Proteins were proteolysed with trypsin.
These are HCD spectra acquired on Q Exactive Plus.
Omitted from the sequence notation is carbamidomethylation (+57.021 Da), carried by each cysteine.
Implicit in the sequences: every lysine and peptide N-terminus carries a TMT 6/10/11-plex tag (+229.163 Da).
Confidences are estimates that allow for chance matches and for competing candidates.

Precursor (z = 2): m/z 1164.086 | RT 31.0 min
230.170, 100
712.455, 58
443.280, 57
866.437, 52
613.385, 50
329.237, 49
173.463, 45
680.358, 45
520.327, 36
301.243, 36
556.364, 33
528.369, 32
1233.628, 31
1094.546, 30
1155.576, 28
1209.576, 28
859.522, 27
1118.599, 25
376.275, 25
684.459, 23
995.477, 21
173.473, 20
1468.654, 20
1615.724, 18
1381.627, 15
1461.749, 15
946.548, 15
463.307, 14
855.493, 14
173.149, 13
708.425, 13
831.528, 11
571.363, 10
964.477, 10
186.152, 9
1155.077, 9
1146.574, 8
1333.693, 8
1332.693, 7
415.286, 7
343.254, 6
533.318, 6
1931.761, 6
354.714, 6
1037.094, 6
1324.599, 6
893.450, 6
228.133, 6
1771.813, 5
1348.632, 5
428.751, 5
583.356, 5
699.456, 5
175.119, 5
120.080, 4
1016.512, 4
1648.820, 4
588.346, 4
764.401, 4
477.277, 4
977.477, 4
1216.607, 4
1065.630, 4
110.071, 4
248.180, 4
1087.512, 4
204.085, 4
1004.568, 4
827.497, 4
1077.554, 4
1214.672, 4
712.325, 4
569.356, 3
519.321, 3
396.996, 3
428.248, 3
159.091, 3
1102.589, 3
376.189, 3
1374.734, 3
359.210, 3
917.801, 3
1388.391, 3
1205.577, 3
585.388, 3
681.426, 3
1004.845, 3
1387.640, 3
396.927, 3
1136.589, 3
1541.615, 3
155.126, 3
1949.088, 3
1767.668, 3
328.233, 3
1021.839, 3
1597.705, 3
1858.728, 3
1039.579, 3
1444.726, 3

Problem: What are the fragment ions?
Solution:
230.170 tag ion
712.455 b5
443.280 b2
866.437 y5
613.385 b4
329.237 b1
680.358 y4
520.327 y3
301.243 a1
556.364 b3
528.369 a3
1233.628 b10
1094.546 y7
1155.576 prec-NH3^2+
1209.576 y8
859.522 b6
1118.599 b9
376.275 y1
684.459 a5
995.477 y6
1468.654 y11
1615.724 y12
1381.627 y10
1461.749 b12
946.548 b7
463.307 y2
831.528 a6
1155.077 prec-H2O^2+
1333.693 b11 13C
1332.693 b11
415.286 a2
1324.599 y9
228.133 int NL
1771.813 y14
120.080 F immonium
977.477 y6-H2O
1216.607 b10-NH3
159.091 W immonium
585.388 a4
1597.705 y12-H2O

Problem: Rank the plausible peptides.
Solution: VNLGVFSGDDVEWCGSK
Match probability: 99%

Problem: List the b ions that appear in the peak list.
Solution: b1, b2, b3, b4, b5, b6, b7, b9, b10, b11 and b12.

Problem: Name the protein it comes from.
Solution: Acid phosphatase-like protein (CTHT_0072020, G0SFT1, Chaetomium thermophilum), residues 633 to 649.

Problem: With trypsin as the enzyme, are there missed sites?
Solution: No, none.